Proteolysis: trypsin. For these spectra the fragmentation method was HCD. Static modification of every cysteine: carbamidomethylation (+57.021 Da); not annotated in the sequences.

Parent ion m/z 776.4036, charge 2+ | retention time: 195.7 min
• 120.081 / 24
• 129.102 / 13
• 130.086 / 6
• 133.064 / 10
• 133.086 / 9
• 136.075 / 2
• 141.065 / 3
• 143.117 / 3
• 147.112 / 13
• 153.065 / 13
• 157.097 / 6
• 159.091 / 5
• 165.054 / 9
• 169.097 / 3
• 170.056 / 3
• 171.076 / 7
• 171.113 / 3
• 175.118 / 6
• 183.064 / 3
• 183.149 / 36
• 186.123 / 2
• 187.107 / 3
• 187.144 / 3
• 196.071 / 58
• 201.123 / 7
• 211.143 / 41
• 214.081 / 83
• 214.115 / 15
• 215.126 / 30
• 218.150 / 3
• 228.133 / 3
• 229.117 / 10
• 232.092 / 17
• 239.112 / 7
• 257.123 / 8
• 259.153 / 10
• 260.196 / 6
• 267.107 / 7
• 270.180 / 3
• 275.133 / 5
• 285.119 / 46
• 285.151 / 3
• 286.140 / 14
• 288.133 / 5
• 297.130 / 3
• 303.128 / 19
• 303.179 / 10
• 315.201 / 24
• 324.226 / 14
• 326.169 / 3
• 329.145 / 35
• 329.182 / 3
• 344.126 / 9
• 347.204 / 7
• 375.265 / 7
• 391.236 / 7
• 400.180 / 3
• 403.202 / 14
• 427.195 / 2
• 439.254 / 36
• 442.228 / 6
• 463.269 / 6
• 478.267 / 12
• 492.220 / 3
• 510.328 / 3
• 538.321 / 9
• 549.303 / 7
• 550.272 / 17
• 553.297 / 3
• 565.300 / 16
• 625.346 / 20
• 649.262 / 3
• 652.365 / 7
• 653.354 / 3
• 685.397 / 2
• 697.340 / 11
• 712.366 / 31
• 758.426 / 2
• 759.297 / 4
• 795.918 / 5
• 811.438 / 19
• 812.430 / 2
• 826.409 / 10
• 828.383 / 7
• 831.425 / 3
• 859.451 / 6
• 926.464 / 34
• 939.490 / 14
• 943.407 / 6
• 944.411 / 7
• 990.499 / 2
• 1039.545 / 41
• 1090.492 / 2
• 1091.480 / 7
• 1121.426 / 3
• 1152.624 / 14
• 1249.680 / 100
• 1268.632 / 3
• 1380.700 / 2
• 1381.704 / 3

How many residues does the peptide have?
Residue count: 14.

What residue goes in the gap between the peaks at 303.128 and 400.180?
The gap amounts to 97.052; the matching residue is proline (P) at residue mass 97.053.

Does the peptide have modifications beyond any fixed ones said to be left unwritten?
Yes; carbamylation on the N-terminus.

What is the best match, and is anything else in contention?
(+43.01)-STAPLLDVFSSMLK
Certainty: very high

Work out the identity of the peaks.
imm F: 120.081
y1-H2O: 129.102
y1-NH3: 130.086
y1: 147.112
internal AP: 169.097
internal PL-CO: 183.149
internal LD-CO: 201.123
internal PL: 211.143
b2-H2O: 214.081
internal LD: 229.117
b2: 232.092
y2: 260.196
a3: 275.133
b3-H2O: 285.119
b3: 303.128
internal PLL: 324.226
y3: 391.236
b4: 400.180
internal PLLD: 439.254
y4: 478.267
internal PLLDV: 538.321
y5: 565.300
y11^2+: 625.346
y6: 712.366
y7: 811.438
y8: 926.464
y9: 1039.545
y10: 1152.624
y11: 1249.680